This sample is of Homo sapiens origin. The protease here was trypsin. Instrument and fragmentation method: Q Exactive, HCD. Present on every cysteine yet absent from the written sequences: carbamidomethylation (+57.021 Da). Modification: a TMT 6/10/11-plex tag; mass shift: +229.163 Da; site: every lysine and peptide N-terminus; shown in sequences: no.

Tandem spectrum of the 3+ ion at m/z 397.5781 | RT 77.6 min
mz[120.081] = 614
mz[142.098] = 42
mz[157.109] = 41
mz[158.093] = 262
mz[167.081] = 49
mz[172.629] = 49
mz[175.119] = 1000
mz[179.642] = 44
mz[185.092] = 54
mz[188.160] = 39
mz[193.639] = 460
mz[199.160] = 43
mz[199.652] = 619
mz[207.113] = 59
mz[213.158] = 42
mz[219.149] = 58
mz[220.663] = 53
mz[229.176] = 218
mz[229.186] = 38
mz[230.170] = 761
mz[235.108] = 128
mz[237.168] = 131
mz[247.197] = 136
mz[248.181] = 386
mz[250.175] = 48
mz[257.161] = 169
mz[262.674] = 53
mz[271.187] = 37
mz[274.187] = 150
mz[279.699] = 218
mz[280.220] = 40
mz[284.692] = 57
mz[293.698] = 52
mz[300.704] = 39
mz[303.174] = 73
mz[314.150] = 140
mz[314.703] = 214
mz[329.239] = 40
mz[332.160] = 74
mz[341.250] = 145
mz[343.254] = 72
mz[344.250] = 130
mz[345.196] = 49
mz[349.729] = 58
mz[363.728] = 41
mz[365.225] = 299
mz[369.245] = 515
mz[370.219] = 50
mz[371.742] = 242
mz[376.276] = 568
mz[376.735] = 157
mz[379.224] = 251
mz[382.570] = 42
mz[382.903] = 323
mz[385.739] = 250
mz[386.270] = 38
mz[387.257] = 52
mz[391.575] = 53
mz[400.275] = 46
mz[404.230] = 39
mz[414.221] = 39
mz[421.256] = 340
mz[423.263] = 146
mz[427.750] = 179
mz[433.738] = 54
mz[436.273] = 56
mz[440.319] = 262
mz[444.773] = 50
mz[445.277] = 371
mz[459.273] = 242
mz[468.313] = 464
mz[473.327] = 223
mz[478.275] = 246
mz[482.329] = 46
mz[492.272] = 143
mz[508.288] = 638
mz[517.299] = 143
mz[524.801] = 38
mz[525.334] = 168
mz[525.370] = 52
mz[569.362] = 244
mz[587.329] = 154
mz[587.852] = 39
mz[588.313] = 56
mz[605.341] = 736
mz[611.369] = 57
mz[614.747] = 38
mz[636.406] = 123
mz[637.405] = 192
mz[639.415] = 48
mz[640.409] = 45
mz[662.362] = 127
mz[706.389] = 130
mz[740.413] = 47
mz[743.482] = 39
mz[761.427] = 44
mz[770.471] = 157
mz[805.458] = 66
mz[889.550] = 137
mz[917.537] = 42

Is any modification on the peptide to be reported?
No reportable modification.

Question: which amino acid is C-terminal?
Arginine [R].

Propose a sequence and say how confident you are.
RVTPSFVR (99%)

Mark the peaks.
mz,ion
175.119,y1
274.187,y2
421.256,y3
508.288,y4
605.341,y5
303.174,y5(2+)
706.389,y6
805.458,y7
386.270,b1
193.639,b1(2+)
293.698,b3(2+)
770.471,b5
385.739,b5(2+)
917.537,b6
459.273,b6(2+)
157.109,y1-H2O
158.093,y1-NH3
257.161,y2-NH3
404.230,y3-NH3
587.329,y5-H2O
588.313,y5-NH3
468.313,b2-NH3
569.362,b3-NH3
284.692,b3-H2O(2+)
376.735,b5-H2O(2+)
889.550,a6
391.575,precursor-H2O(3+)
167.081,internal PS-H2O
185.092,internal PS
207.113,internal SF-CO
235.108,internal SF
314.150,internal PSF-H2O
332.160,internal PSF
120.081,immonium F
230.170,intact tag